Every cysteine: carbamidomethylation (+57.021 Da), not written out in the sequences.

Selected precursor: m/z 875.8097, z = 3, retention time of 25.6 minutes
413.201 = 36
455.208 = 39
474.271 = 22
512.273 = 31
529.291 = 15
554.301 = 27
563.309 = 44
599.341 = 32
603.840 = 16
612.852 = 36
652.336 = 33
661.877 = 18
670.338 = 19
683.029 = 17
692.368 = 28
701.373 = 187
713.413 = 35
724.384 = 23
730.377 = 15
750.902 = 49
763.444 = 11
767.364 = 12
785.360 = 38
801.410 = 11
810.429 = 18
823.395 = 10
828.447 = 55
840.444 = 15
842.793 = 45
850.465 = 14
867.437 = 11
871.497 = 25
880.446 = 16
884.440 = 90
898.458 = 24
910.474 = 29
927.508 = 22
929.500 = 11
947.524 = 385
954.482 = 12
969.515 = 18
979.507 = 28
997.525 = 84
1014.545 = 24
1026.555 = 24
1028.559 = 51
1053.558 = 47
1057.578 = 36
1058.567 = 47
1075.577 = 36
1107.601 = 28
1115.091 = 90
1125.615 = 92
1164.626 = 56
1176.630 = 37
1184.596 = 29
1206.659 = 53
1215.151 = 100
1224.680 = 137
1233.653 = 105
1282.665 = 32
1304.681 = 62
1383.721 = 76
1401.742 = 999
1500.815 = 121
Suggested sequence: VPTVDGTVDLKVPAGTQPSTTLVMAK
Conf.: 99%
PTMs: none | Elemental formula: C115H197N29O38S | Calculated mass: 2624.4095 Da | Mass error: -0.9 ppm | Intensity explained: 84% | Bond coverage: 17 of 25 | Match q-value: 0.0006 | Residues whose order the peaks leave open: G6-T7, V8-D9, T20-K26
Peak labels: 413.201 [int PTVD]; 474.271 [y9++]; 512.273 [b5]; 529.291 [y10-H2O++]; 554.301 [b11-H2O++]; 563.309 [b11++]; 599.341 [int PSTTLV]; 603.840 [b12-H2O++]; 612.852 [b12++]; 652.336 [b7-H2O]; 670.338 [b7]; 692.368 [y14-H2O++]; 701.373 [y14++]; 750.902 [y15++]; 763.444 [y7]; 842.793 [y25+++]; 850.465 [y8]; 871.497 [y17++]; 884.440 [b9]; 929.500 [y9-H2O]; 947.524 [y9]; 979.507 [b10-H2O]; 997.525 [b10]; 1057.578 [y21++]; 1058.567 [y10-NH3]; 1075.577 [y10]; 1107.601 [b11-H2O]; 1115.091 [y22++]; 1125.615 [b11]; 1164.626 [y23++]; 1176.630 [y11]; 1206.659 [b12-H2O]; 1215.151 [y24++]; 1224.680 [b12]; 1233.653 [y12]; 1304.681 [y13]; 1383.721 [y14-H2O]; 1401.742 [y14]; 1500.815 [y15]

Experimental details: This sample is of Arabidopsis thaliana origin. Sample details: material: rosette leaf, StrepTactin affinity eluate. The peptides come from proteins digested with trypsin. MS used: Q Exactive.